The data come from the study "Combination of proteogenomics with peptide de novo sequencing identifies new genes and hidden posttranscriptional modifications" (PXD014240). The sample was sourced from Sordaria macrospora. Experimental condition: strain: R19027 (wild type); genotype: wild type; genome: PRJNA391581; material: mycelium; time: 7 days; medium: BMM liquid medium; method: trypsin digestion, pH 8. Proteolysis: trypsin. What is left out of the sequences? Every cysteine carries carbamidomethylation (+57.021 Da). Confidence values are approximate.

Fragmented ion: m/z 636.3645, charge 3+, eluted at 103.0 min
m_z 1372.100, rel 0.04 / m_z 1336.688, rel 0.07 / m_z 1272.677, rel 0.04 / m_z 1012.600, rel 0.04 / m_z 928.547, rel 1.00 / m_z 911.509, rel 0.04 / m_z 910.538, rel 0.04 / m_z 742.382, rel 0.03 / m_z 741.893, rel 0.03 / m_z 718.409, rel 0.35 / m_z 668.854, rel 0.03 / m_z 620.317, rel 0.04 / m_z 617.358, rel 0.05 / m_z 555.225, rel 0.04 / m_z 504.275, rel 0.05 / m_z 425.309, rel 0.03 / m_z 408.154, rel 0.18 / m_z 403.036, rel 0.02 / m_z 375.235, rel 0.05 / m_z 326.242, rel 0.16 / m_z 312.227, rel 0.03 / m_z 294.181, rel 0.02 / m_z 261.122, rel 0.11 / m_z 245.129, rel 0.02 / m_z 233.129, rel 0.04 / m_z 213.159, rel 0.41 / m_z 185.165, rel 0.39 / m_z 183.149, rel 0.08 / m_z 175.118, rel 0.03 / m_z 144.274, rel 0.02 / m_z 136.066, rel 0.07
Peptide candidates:
1. LVLVFPYM(ox)PLTLESLR - 99%
Modified residues: oxidation on M8; Elemental formula: C91H147N19O23S; Monoisotopic mass: 1906.0638 Da; Mass error: +4.1 ppm; Explained intensity: 81%; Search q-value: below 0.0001; Protein match: cyclin-dependent kinase (SMACR_08955, A0A8S8ZAL3); Measured neutral mass: 1906.072 Da; Order not shown by the fragments: L1-V2, F5-M8, P9-L10, S14-L15
Annotation:
mz,ion
175.118,y1
185.165,a2
213.159,b2
233.129,int. PY-CO
245.129,int. FP
261.122,int. PY
312.227,int. VLV
326.242,b3
375.235,y3
425.309,b4
504.275,y4
555.225,int. FPYM(ox)
617.358,y5
718.409,y6
741.893,y12^2
910.538,y8-H2O
911.509,y8-NH3
928.547,y8